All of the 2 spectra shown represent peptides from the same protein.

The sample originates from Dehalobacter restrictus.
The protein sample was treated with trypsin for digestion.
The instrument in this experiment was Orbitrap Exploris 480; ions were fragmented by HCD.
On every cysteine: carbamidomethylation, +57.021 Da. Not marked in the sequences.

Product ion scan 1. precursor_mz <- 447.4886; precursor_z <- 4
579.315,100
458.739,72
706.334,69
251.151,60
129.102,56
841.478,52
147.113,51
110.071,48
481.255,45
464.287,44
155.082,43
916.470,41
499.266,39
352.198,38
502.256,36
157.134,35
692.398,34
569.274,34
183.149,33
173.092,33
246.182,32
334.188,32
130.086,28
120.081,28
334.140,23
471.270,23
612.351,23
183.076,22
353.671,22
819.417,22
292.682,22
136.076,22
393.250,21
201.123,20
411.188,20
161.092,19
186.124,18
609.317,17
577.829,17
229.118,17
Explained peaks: 147.11 = y1, 569.27 = y4, 706.33 = y5, 353.67 = y5²⁺, 819.42 = y6, 916.47 = y7, 458.74 = y7²⁺, 502.26 = y8²⁺, 251.15 = b2, 352.20 = b3, 499.27 = b4, 612.35 = b5, 129.10 = y1-H2O, 130.09 = y1-NH3, 334.19 = b3-H2O, 481.26 = b4-H2O, 471.27 = a4, 155.08 = AT-H2O internal, 173.09 = AT internal, 110.07 = imm(H), 120.08 = imm(F), 136.08 = imm(Y)
Candidate peptides:
* IHTFIATSPIHMQYK: 99%

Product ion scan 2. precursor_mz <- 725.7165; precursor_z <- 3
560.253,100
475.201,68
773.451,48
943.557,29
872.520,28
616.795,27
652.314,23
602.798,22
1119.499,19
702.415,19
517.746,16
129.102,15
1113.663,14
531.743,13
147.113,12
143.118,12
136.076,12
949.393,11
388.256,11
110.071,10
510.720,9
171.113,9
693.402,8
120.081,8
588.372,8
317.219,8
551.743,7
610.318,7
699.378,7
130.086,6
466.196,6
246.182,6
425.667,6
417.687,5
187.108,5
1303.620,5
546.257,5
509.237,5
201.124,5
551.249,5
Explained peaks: 147.11 = y1, 246.18 = y2, 317.22 = y3, 388.26 = y4, 588.37 = y6, 702.42 = y7, 773.45 = y8, 872.52 = y9, 943.56 = y10, 1113.66 = y12, 187.11 = b2, 417.69 = b7²⁺, 949.39 = b8, 475.20 = b8²⁺, 531.74 = b9²⁺, 1119.50 = b10, 560.25 = b10²⁺, 616.80 = b11²⁺, 1303.62 = b12, 652.31 = b12²⁺, 129.10 = y1-H2O, 130.09 = y1-NH3, 466.20 = b8-H2O²⁺, 551.25 = b10-H2O²⁺, 551.74 = b10-NH3²⁺, 143.12 = LG-CO internal, 171.11 = LG internal, 201.12 = SL internal, 110.07 = imm(H)
Candidate peptides:
* VSVHCHNDLGLAVANSLAAVK: 99%

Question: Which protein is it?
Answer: 2-isopropylmalate synthase (leuA, A0A857DJY6).

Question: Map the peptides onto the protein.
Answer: IHTFIATSPIHMQYK (95-109), VSVHCHNDLGLAVANSLAAVK (198-218).

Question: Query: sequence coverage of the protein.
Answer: Covered residues: 36/511 (7%).